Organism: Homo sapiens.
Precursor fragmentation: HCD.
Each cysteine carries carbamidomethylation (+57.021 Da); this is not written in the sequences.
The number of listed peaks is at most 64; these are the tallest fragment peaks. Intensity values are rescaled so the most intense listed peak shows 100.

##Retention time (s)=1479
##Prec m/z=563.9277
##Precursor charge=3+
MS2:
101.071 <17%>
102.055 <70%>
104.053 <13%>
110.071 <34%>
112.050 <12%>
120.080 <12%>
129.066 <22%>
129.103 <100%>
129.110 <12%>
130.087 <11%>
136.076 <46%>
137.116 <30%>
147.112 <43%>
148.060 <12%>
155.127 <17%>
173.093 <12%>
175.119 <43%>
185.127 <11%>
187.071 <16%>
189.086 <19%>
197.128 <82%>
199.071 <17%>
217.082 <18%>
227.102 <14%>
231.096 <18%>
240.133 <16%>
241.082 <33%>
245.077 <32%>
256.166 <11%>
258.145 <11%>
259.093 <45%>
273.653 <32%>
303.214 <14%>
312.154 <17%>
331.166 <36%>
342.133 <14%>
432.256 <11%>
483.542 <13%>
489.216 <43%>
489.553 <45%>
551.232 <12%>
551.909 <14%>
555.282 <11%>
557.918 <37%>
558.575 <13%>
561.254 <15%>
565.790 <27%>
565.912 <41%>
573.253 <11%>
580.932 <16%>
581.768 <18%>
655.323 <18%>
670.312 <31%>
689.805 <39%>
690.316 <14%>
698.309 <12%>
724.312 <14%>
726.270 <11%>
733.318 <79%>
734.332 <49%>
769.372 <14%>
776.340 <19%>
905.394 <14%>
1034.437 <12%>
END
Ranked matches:
1. (pyro)-QISSEKEEDDNEKR: very high
Modified residues: cyclisation to pyroglutamate on the N-terminus; Theoretical neutral mass: 1688.7489 Da; Mass error: +7.3 ppm; Intensity explained: 39%; Bonds covered: 10 of 13; Protein match: Protein CDV3 homolog (CDV3, Q9UKY7); Taxon: Homo sapiens; Residues the ladder does not order: Q1-I2, S4-E5, E8-D9
Fragment ions: a(2) at 197.128; y(12)^2 at 733.318; imm E at 102.055; y(12)^3 13C at 489.553; y(12)^3 at 489.216; y(1) at 175.119; y(11)^2 at 689.805; parent-H2O^3 at 557.918; y(5)^2 at 331.166; y(4)^2 at 273.653; y(9)^2 at 581.768; imm Q at 101.071; b(3) at 312.154; y(2) at 303.214; y(12)-H2O^2 at 724.312; y(7) at 905.394; y(8) at 1034.437; y(9)-NH3^2 at 573.253; y(3) at 432.256